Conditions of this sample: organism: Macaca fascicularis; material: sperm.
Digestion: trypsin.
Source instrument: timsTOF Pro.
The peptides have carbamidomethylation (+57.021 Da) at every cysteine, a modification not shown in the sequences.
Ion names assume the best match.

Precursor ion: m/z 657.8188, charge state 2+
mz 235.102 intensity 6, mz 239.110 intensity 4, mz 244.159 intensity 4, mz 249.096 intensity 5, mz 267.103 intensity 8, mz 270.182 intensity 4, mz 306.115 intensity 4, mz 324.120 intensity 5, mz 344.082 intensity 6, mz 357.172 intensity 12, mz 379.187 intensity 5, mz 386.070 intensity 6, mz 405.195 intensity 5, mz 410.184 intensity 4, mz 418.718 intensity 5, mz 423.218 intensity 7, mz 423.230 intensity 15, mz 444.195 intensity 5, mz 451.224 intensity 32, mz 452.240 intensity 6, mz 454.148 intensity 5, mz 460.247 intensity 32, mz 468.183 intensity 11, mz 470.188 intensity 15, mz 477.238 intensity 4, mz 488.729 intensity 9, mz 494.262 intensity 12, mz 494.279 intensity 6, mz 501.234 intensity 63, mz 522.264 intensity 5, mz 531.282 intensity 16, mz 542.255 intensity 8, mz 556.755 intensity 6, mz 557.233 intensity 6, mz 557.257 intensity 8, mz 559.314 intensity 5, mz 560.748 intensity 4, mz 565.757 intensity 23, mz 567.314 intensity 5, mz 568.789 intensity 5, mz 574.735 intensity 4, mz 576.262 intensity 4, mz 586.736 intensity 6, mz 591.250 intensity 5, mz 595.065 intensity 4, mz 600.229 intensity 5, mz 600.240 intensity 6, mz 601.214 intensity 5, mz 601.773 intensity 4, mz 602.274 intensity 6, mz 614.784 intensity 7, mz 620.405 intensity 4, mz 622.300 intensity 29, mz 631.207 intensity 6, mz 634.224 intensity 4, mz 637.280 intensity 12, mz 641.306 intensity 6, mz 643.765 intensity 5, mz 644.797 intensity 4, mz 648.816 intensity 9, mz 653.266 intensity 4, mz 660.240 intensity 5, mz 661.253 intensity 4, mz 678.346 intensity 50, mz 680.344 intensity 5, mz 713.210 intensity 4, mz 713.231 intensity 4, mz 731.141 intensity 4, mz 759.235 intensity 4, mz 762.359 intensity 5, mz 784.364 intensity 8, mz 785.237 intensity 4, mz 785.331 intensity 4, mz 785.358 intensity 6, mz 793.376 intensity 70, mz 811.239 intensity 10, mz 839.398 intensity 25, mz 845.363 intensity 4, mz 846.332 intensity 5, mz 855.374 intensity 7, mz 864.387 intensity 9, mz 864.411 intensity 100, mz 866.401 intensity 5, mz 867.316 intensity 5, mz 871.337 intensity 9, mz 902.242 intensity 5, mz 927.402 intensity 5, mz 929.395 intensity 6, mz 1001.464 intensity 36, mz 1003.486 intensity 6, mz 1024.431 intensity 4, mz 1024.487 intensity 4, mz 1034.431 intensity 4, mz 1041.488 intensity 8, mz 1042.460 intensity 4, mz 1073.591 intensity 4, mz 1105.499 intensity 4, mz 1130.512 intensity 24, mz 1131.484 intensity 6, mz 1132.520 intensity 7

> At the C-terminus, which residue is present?
That is arginine (R).

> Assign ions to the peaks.
864.41 is y8 | 793.38 is y7 | 501.23 is y9^2 | 678.35 is y6 | 1001.46 is y9 | 460.25 is y4 | 451.22 is b4 | 622.30 is y11^2 | 1130.51 is y10 | 565.76 is y10^2 | 531.28 is y5 | 423.23 is a4 | 357.17 is int AGVE | 637.28 is b6 | 648.82 is precursor-H2O^2 | 267.10 is int EH | 557.26 is y10-H2O^2+i | 784.36 is b7 | 556.76 is y10-H2O^2 | 522.26 is b5 | 249.10 is int EH-H2O | 239.11 is int EH-CO

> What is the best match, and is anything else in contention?
AIEHADFAGVER
Confidence: 99%

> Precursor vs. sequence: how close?
The calculated m/z is 657.8255, so the error is -10.2 ppm.